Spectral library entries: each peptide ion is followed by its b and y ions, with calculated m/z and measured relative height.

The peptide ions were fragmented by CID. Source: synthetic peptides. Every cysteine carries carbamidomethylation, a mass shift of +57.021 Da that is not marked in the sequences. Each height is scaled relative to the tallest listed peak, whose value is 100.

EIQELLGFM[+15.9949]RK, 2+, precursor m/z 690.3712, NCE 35
243.134 [4] <b2>
303.214 [4] <y2>
371.193 [19] <b3>
450.249 [7] <y3>
500.235 [19] <b4>
569.308 [26] <y9²⁺>
597.318 [22] <y4>
613.319 [26] <b5>
625.850 [26] <y10²⁺>
654.339 [100] <y5>
726.403 [11] <b6>
767.423 [56] <y6>
783.425 [7] <b7>
880.507 [33] <y7>
930.493 [7] <b8>
1009.550 [26] <y8>
1137.609 [7] <y9>
1233.630 [7] <b10>

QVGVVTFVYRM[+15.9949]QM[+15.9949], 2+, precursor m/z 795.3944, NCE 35
285.156 [3] <b3>
294.112 [3] <y2>
384.224 [13] <b4>
441.147 [16] <y3>
483.293 [11] <b5>
503.728 [1] <y7²⁺>
554.252 [3] <y8²⁺>
575.324 [2] <b10²⁺>
584.340 [7] <b6>
597.248 [68] <y4>
603.786 [9] <y9²⁺>
648.842 [5] <b11²⁺>
653.320 [2] <y10²⁺>
681.831 [12] <y11²⁺>
712.871 [23] <b12²⁺>
731.409 [24] <b7>
760.312 [100] <y5>
830.477 [23] <b8>
859.380 [56] <y6>
993.540 [18] <b9>
1006.448 [51] <y7>
1107.496 [90] <y8>
1149.641 [21] <b10>
1206.565 [52] <y9>
1296.677 [11] <b11>
1305.633 [3] <y10>
1362.654 [16] <y11>
1424.735 [4] <b12>

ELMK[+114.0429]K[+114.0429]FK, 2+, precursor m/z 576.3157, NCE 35
243.134 [13] <b2>
294.181 [39] <y2>
308.660 [1] <b4²⁺>
374.174 [11] <b3>
389.732 [14] <y4²⁺>
429.729 [7] <b5²⁺>
455.252 [100] <y5²⁺>
503.263 [44] <b6²⁺>
511.794 [47] <y6²⁺>
536.319 [92] <y3>
616.312 [8] <b4>
778.457 [47] <y4>
858.450 [23] <b5>
909.497 [31] <y5>
1005.519 [45] <b6>
1022.582 [5] <y6>

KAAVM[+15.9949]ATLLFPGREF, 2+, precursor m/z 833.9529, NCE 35
370.245 [4] <b4>
451.230 [1] <y3>
458.270 [5] <b9²⁺>
508.251 [4] <y4>
517.280 [2] <b5>
540.298 [2] <y9²⁺>
588.317 [7] <b6>
605.304 [70] <y5>
608.842 [1] <b12²⁺>
649.334 [6] <y11²⁺>
686.892 [13] <b13²⁺>
689.365 [5] <b7>
698.868 [7] <y12²⁺>
734.387 [7] <y13²⁺>
751.413 [100] <b14²⁺>
752.373 [64] <y6>
769.905 [4] <y14²⁺>
802.449 [42] <b8>
865.457 [21] <y7>
915.533 [17] <b9>
978.541 [13] <y8>
1062.602 [32] <b10>
1079.588 [13] <y9>
1150.625 [13] <y10>
1159.654 [1] <b11>
1216.676 [2] <b12>
1297.661 [10] <y11>
1372.777 [4] <b13>
1396.729 [3] <y12>
1467.766 [5] <y13>
1538.804 [6] <y14>

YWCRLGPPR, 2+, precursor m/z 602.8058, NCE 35
175.119 [17] <y1>
213.627 [3] <y4²⁺>
270.169 [5] <y5²⁺>
272.172 [9] <y2>
333.644 [8] <b4²⁺>
348.219 [9] <y6²⁺>
350.150 [35] <b2>
369.224 [39] <y3>
390.187 [3] <b5²⁺>
418.697 [8] <b6²⁺>
426.246 [76] <y4>
428.235 [26] <y7²⁺>
467.224 [8] <b7²⁺>
510.181 [21] <b3>
515.750 [17] <b8²⁺>
521.274 [30] <y8²⁺>
539.330 [100] <y5>
666.282 [55] <b4>
695.431 [11] <y6>
779.366 [26] <b5>
836.387 [71] <b6>
855.462 [12] <y7>
933.440 [12] <b7>
1030.493 [33] <b8>
1041.541 [3] <y8>

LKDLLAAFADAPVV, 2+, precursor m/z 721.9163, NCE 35
217.155 [1] <y2>
242.186 [2] <b2>
314.207 [81] <y3>
357.213 [4] <b3>
385.245 [30] <y4>
436.766 [2] <b8²⁺>
470.297 [15] <b4>
472.284 [2] <b9²⁺>
500.271 [19] <y5>
529.798 [2] <b10²⁺>
565.316 [3] <b11²⁺>
571.309 [52] <y6>
583.381 [53] <b5>
613.843 [14] <b12²⁺>
654.419 [84] <b6>
663.377 [55] <b13²⁺>
665.374 [7] <y13²⁺>
725.456 [3] <b7>
789.414 [46] <y8>
860.451 [33] <y9>
872.524 [100] <b8>
943.561 [31] <b9>
973.535 [10] <y10>
1058.588 [34] <b10>
1086.619 [3] <y11>
1129.625 [92] <b11>
1201.646 [3] <y12>
1325.746 [2] <b13>

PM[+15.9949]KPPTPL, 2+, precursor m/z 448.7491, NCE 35
229.155 [76] <y2>
245.095 [16] <b2>
326.705 [21] <y6²⁺>
330.202 [2] <y3>
334.675 [22] <b6²⁺>
373.190 [9] <b3>
383.202 [17] <b7²⁺>
427.255 [26] <y4>
524.308 [12] <y5>
652.403 [32] <y6>
668.344 [100] <b6>
765.396 [2] <b7>
799.438 [13] <y7>

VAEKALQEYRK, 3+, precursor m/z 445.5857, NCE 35
171.113 [10] <b2>
233.642 [4] <y3²⁺>
298.164 [2] <y4²⁺>
300.155 [2] <b3>
303.214 [1] <y2>
306.689 [1] <b6²⁺>
362.193 [4] <y5²⁺>
370.719 [2] <b7²⁺>
418.735 [5] <y6²⁺>
428.250 [9] <b4>
435.240 [3] <b8²⁺>
454.253 [6] <y7²⁺>
466.277 [9] <y3>
499.287 [2] <b5>
516.772 [1] <b9²⁺>
518.301 [27] <y8²⁺>
582.822 [100] <y9²⁺>
594.822 [5] <b10²⁺>
595.320 [19] <y4>
612.372 [3] <b6>
618.341 [92] <y10²⁺>
723.378 [4] <y5>
740.430 [1] <b7>
836.462 [2] <y6>
907.500 [2] <y7>

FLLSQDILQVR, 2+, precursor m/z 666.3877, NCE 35
261.160 [38] <b2>
274.187 [23] <y2>
372.224 [1] <y6²⁺>
374.244 [17] <b3>
402.246 [53] <y3>
436.253 [5] <y7²⁺>
461.276 [10] <b4>
479.769 [3] <y8²⁺>
515.330 [61] <y4>
536.311 [54] <y9²⁺>
589.334 [15] <b5>
592.854 [6] <y10²⁺>
628.414 [26] <y5>
704.361 [11] <b6>
743.441 [53] <y6>
817.445 [20] <b7>
871.500 [39] <y7>
930.529 [22] <b8>
958.532 [100] <y8>
1058.588 [20] <b9>
1071.616 [61] <y9>
1157.656 [24] <b10>
1184.700 [2] <y10>

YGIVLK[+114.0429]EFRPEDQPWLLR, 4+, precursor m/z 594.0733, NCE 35
175.119 [1] <y1>
221.092 [2] <b2>
288.203 [10] <y2>
334.176 [6] <b3>
342.713 [100] <y5²⁺>
394.737 [2] <b6²⁺>
401.287 [42] <y3>
433.245 [6] <b4>
459.258 [2] <b7²⁺>
464.256 [1] <y7²⁺>
482.930 [1] <b11³⁺>
486.261 [1] <y11³⁺>
521.272 [6] <b12³⁺>
528.777 [3] <y8²⁺>
529.276 [2] <y12³⁺>
532.792 [1] <b8²⁺>
546.329 [6] <b5>
563.958 [83] <b13³⁺>
577.304 [3] <y9²⁺>
587.366 [17] <y4>
609.988 [7] <y13³⁺>
610.843 [6] <b9²⁺>
647.683 [11] <y14³⁺>
655.354 [5] <y10²⁺>
658.335 [26] <b15³⁺>
680.706 [10] <y15³⁺>
684.419 [65] <y5>
696.030 [6] <b16³⁺>
718.400 [3] <y16³⁺>
723.891 [4] <b11²⁺>
728.888 [4] <y11²⁺>
733.725 [1] <b17³⁺>
737.408 [6] <y17³⁺>
781.404 [13] <b12²⁺>
788.466 [3] <b6>
793.410 [7] <y12²⁺>
812.478 [1] <y6>
845.433 [70] <b13²⁺>
893.960 [8] <b14²⁺>
917.509 [1] <b7>
986.999 [5] <b15²⁺>
1220.679 [1] <b9>

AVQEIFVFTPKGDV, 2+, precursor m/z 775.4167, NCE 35
290.135 [2] <y3>
299.171 [5] <b3>
382.203 [2] <y7²⁺>
418.230 [4] <y4>
428.214 [15] <b4>
505.271 [4] <y9²⁺>
515.282 [72] <y5>
541.298 [25] <b5>
561.813 [3] <y10²⁺>
616.330 [100] <y6>
626.335 [17] <y11²⁺>
630.853 [3] <b11²⁺>
659.364 [8] <b12²⁺>
688.366 [28] <b6>
690.364 [15] <y12²⁺>
716.877 [16] <b13²⁺>
739.898 [18] <y13²⁺>
763.398 [56] <y7>
787.435 [21] <b7>
862.467 [36] <y8>
934.503 [72] <b8>
1009.535 [59] <y9>
1035.551 [68] <b9>
1122.619 [9] <y10>
1251.662 [5] <y11>
1260.699 [2] <b11>
1317.720 [2] <b12>
1379.721 [1] <y12>
1432.747 [2] <b13>